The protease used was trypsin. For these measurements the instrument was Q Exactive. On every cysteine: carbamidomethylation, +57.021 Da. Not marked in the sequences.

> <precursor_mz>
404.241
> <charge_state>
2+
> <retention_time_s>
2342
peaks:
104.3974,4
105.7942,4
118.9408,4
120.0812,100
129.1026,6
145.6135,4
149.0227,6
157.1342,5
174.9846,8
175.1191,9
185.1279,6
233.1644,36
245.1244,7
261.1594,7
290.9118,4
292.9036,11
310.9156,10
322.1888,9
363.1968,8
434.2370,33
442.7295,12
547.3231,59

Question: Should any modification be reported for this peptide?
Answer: No modification to report.

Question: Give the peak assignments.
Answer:
- immonium F, 120.0812
- int. IA-CO, 157.1342
- y1+, 175.1191
- int. IA, 185.1279
- a2+, 233.1644
- y2-NH3+, 245.1244
- b2+, 261.1594
- y6-NH3++, 322.1888
- y3+, 363.1968
- y4+, 434.2370
- y5+, 547.3231

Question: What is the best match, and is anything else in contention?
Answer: FLIATSR
P(correct): 0.90
Other possibilities: none

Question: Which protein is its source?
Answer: PhoU domain-containing protein (HMPREF9195_01458, A0AA87NQD7, Treponema medium), residues 406 to 412.

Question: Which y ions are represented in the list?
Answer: y1, y3, y4 and y5.

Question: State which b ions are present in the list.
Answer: b2.